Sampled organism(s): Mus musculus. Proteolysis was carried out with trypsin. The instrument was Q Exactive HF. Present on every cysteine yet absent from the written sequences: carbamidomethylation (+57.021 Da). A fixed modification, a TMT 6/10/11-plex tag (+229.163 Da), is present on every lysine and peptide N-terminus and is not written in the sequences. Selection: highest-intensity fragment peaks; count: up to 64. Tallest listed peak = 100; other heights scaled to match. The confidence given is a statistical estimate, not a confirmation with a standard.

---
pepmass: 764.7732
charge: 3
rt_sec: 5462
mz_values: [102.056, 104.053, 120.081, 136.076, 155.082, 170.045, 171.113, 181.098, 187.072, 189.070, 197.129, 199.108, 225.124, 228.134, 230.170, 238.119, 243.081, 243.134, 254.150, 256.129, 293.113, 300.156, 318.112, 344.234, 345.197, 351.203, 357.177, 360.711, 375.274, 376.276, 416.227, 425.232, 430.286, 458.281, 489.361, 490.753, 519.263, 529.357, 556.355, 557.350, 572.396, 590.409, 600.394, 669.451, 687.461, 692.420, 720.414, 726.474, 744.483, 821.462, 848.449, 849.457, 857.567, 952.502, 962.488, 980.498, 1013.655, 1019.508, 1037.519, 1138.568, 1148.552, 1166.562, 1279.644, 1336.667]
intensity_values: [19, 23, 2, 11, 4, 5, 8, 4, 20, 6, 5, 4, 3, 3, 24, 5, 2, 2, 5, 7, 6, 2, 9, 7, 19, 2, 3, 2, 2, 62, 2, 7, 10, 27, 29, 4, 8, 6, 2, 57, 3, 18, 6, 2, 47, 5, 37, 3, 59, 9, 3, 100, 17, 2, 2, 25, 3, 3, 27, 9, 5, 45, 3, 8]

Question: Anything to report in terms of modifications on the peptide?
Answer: Negative.

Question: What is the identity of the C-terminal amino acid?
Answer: Lysine, i.e. K.

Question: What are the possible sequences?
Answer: DIVYEMGELGVLGPTIK
Est. probability: 0.99
Close rivals: none

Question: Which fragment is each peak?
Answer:
Imm-E	102.056
Imm-M	104.053
Imm-Y	136.076
internal-GP	155.082
internal-LG	171.113
internal-PT-18	181.098
internal-GE	187.072
internal-MG	189.070
internal-PT	199.108
internal-EL-18	225.124
tag ion	230.170
internal-GPT-18	238.119
internal-EL	243.134
internal-GPT	256.129
internal-YE	293.113
internal-GEL	300.156
internal-EMG	318.112
y(4)^2+	344.234
b(1)	345.197
internal-GELG	357.177
y(1)	376.276
a(2)	430.286
b(2)	458.281
y(2)	489.361
a(3)	529.357
b(3)	557.350
y(3)-18	572.396
y(3)	590.409
y(4)-18	669.451
y(4)	687.461
a(4)	692.420
b(4)	720.414
y(5)-18	726.474
y(5)	744.483
a(5)	821.462
b(5)	849.457
y(6)	857.567
a(6)	952.502
b(6)-18	962.488
b(6)	980.498
y(8)	1013.655
b(7)-18	1019.508
b(7)	1037.519
a(8)	1138.568
b(8)-18	1148.552
b(8)	1166.562
b(9)	1279.644
b(10)	1336.667

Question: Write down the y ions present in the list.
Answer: y1, y2, y3, y4, y5, y6 and y8.

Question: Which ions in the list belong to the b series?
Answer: b1, b2, b3, b4, b5, b6, b7, b8, b9 and b10.